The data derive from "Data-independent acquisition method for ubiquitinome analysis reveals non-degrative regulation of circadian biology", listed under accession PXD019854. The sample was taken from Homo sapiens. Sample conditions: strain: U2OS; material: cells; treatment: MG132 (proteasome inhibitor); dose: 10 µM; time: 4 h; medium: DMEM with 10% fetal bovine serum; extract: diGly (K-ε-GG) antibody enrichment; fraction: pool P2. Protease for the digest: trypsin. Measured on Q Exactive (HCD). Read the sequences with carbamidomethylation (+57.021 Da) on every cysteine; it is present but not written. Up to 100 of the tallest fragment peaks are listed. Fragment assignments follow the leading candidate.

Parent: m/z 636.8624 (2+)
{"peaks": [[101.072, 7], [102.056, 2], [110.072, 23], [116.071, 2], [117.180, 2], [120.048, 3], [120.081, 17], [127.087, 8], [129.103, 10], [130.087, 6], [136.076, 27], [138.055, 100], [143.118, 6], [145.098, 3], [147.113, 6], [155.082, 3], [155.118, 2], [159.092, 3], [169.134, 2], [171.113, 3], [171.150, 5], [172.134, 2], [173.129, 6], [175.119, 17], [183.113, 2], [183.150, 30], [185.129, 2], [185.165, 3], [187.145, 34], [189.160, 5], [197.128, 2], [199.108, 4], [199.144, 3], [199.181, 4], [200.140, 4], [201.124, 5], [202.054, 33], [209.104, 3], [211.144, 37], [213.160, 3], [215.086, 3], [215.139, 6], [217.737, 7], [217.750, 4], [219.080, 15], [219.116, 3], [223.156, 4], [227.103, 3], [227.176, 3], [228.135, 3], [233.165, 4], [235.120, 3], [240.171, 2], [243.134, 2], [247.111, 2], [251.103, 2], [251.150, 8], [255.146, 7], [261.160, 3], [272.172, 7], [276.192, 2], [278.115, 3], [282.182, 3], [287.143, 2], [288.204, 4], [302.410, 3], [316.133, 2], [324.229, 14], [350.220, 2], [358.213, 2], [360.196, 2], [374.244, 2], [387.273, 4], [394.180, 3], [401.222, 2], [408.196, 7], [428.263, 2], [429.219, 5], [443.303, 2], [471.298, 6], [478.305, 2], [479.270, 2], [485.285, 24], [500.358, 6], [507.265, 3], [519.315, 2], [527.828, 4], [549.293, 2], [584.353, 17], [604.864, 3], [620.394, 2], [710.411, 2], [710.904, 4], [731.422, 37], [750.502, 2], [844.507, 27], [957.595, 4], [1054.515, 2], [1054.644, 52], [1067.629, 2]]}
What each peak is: {"120.081": "imm. F", "155.082": "b2-CH4SO", "175.119": "y1", "219.080": "b2", "255.146": "y2-NH3", "272.172": "y2", "316.133": "b3", "324.229": "int(PLI)", "374.244": "int(LIF)", "401.222": "a4", "428.263": "y4", "429.219": "b4", "471.298": "int(PLIF)", "478.305": "b5-CH4SO", "485.285": "y5", "519.315": "y10-NH3 2+", "527.828": "y10 2+", "584.353": "y6", "604.864": "precursor-CH4SO 2+", "731.422": "y7", "844.507": "y8", "957.595": "y9", "1054.644": "y10"}
Proposed peptide: AM(ox)PLIFVGGVPR (prob. 0.99)
Modifications: oxidation on M2
Theoretical neutral mass: 1271.7060 Da
Precursor mass error: +3.3 ppm
Share of listed intensity explained: 34%
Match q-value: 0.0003
Measured neutral mass: 1271.710 Da
Residues the ladder does not order: A1-M2, G9-V10